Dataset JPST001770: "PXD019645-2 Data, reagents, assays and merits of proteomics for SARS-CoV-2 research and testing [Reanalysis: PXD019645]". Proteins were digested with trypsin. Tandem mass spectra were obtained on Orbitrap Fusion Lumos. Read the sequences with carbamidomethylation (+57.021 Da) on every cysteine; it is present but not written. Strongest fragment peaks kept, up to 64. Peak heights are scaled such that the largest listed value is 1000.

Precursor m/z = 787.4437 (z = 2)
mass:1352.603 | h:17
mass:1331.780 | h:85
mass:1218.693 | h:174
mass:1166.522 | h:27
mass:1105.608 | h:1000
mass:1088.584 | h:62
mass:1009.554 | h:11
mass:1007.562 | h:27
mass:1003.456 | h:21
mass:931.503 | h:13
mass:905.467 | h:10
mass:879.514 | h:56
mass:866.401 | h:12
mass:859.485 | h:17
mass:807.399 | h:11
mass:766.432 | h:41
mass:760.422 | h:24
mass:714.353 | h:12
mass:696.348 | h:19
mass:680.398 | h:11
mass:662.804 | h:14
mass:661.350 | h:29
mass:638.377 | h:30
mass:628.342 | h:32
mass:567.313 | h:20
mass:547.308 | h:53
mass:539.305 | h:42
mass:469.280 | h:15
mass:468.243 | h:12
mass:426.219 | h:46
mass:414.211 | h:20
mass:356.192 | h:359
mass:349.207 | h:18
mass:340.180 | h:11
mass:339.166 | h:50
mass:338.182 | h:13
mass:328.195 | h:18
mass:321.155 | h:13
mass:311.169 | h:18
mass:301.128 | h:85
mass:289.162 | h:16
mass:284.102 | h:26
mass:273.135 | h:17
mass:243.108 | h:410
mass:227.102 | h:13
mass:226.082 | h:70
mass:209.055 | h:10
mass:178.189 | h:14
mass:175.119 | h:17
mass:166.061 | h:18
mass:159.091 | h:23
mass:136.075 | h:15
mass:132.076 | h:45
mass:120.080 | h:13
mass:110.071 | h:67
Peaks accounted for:
1105.608 y9
243.108 b2
356.192 b3
1218.693 y10
1331.780 y11
226.082 b2-NH3
110.071 H immonium
1088.584 y9-NH3
879.514 y7
339.166 b3-NH3
426.219 y3
539.305 y4
766.432 y6
638.377 y5
567.313 int. PELQV
328.195 a3
175.119 y1
289.162 y2
469.280 b4
338.182 b3-H2O
227.102 int. PE
468.243 int. PELQ
680.398 int. PELQVI
Matches:
- NQLLPELQVIHNR, 99%
Chemical formula: C69H116N22O20 | Precursor error: -0.5 ppm | Matched intensity: 79% | Neutral mass: 1572.873 Da
Probably co-isolated: YHINSVHAEDWFVVNPTTTK, 3+, precursor 786.72. Ions: b2 301.128, y3 349.207, b3 414.211, y5 547.308, y6 661.350, b6 714.353, y7 760.422, y8 859.485, b10 1166.522, b11 1352.603